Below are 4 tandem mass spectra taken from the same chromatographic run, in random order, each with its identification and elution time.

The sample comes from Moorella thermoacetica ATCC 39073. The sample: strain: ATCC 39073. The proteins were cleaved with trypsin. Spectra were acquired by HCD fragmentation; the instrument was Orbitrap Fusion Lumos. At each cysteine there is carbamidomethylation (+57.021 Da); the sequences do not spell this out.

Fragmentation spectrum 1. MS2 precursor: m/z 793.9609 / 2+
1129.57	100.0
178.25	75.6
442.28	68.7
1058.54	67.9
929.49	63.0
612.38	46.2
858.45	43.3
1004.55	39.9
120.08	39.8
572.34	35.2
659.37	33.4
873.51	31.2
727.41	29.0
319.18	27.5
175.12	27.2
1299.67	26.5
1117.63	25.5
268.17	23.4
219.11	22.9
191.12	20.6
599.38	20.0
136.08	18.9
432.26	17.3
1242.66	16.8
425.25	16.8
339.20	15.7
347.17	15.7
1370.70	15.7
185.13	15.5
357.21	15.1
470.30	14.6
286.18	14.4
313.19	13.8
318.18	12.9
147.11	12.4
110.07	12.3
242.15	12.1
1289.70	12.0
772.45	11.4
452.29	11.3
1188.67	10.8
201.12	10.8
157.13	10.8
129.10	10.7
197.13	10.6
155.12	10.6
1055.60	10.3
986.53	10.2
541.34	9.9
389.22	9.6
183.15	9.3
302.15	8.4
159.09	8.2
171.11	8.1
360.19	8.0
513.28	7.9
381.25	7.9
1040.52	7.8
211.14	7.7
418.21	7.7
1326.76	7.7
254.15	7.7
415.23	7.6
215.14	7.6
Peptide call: LAITALMTISPAGTVK - 99%
Peak identities:
y1-H2O 129.10
y1 147.11
a2 157.13
b2 185.13
int. AIT-H2O 268.17
int. AIT 286.18
int. AITA 357.21
b4-H2O 381.25
b5-H2O 452.29
b5 470.30
y6 572.34
y7 659.37
y8 772.45
y9 873.51
y10-H2O 986.53
y10 1004.55
y11 1117.63
y12 1188.67
y13 1289.70
Apparently also in the isolation window: FAAGLAEAMDAVPGIR (2+), giving y1 175.12, b2 219.11, b4 347.17, y4 442.28, y5 541.34, y6 612.38, y7 727.41, y8 858.45, y9 929.49, y10 1058.54, y11 1129.57, y13 1299.67, y14 1370.70
Elution time: 94.7 minutes

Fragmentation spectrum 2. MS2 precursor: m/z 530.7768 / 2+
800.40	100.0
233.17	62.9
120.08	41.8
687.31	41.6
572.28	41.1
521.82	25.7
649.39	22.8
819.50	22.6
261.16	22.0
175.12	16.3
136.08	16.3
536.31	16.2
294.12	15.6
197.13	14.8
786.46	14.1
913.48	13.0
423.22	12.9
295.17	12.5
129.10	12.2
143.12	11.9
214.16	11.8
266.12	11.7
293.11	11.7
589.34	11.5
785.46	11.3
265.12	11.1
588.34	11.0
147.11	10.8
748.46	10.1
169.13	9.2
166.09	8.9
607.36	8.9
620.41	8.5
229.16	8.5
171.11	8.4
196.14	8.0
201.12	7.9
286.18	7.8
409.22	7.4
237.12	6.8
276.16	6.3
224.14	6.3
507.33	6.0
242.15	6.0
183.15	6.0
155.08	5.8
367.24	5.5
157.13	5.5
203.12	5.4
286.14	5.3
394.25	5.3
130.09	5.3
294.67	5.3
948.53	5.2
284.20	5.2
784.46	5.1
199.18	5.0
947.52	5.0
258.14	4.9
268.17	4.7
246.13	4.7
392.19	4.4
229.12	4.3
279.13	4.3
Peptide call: FLLDYAYR - 99%
Peak identities:
immonium F 120.08
immonium Y 136.08
y1 175.12
int. LD-CO 201.12
int. LD 229.12
a2 233.17
b2 261.16
y3 409.22
y4 572.28
y5 687.31
y6 800.40
y7 913.48
Apparently also in the isolation window: QLAVILFEK (2+), giving y1 147.11, b2 242.15, y2 276.16, y3 423.22, y4 536.31, y5 649.39, y6 748.46, y7 819.50
Elution time: 77.3 minutes

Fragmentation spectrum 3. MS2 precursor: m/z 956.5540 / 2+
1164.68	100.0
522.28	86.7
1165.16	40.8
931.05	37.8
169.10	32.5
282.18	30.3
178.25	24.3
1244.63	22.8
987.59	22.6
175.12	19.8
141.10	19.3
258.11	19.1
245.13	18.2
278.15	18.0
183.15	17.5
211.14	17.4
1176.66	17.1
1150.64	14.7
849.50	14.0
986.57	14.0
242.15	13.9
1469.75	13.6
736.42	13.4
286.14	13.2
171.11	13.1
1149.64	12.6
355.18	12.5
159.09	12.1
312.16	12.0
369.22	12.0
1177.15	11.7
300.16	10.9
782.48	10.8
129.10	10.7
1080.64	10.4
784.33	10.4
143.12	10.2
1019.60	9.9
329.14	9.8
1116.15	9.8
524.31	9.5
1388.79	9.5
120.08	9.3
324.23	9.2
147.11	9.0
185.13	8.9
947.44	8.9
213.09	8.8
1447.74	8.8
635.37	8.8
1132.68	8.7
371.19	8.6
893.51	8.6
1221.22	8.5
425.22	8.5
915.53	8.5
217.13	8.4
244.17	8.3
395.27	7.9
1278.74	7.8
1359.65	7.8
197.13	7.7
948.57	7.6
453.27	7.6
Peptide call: APILEGAQLAVLTIPFMK - 99%
Peak identities:
immonium F 120.08
y1-H2O 129.10
a2 141.10
y1 147.11
b2 169.10
int. EGA 258.11
y2 278.15
b3 282.18
int. LEG 300.16
int. PIL 324.23
b4 395.27
y3 425.22
int. PILE 453.27
y4 522.28
b5 524.31
y5 635.37
y6 736.42
y7 849.50
b9 893.51
y8 948.57
y9 1019.60
y10 1132.68
y13 1388.79
Elution time: 107.3 minutes

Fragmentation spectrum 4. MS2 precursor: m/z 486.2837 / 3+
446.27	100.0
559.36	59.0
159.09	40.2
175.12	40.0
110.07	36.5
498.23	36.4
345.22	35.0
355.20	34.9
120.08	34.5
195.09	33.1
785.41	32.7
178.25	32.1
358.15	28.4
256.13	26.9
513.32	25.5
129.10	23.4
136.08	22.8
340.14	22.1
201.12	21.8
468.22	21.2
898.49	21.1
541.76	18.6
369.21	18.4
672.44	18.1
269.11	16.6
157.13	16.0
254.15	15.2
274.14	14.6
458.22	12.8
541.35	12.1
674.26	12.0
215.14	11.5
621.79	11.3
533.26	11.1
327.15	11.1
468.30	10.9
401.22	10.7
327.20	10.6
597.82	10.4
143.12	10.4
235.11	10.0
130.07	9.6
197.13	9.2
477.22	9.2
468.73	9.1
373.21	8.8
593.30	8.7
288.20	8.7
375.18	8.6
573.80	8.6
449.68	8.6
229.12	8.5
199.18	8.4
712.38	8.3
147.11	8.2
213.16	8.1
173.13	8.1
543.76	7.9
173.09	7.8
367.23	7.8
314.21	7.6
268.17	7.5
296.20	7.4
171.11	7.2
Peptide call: LKDELGELLTGLR - 99%
Peak identities:
y1 175.12
y2 288.20
y3 345.22
y4 446.27
y5-H2O 541.35
y5 559.36
y6 672.44
b7 785.41
b8 898.49
Elution time: 88.4 minutes